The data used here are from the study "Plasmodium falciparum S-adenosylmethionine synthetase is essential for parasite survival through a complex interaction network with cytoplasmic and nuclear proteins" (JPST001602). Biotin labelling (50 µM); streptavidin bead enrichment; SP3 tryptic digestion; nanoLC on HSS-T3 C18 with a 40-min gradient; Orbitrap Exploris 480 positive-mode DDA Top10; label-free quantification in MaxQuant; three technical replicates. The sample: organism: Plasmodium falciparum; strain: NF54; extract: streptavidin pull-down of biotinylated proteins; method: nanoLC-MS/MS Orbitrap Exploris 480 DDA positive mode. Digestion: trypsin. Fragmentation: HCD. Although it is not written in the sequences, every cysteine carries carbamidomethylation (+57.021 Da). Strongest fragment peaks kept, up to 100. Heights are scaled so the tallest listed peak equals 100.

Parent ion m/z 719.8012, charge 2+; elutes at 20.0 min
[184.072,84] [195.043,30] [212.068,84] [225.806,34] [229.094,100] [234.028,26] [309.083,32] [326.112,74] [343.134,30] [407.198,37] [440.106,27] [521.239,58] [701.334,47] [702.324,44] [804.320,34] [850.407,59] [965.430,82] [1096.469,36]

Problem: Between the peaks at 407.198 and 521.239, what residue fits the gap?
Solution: It works out to 114.041, which fits asparagine (N) (residue mass 114.043).

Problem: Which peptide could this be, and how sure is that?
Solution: NNNMDESINMEK
Est. probability: 99%
Lower-ranked matches: none

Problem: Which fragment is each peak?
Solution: 407.20 = y(3) +MEK; 521.24 = y(4) +N; 850.41 = y(7) +ESI; 965.43 = y(8) +D; 1096.47 = y(9) +M; 229.09 = b(2) +NN; 343.13 = b(3) +N; 212.07 = b(2)-NH3; 326.11 = b(3)-NH3

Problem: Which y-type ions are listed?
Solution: y3, y4, y7, y8 and y9.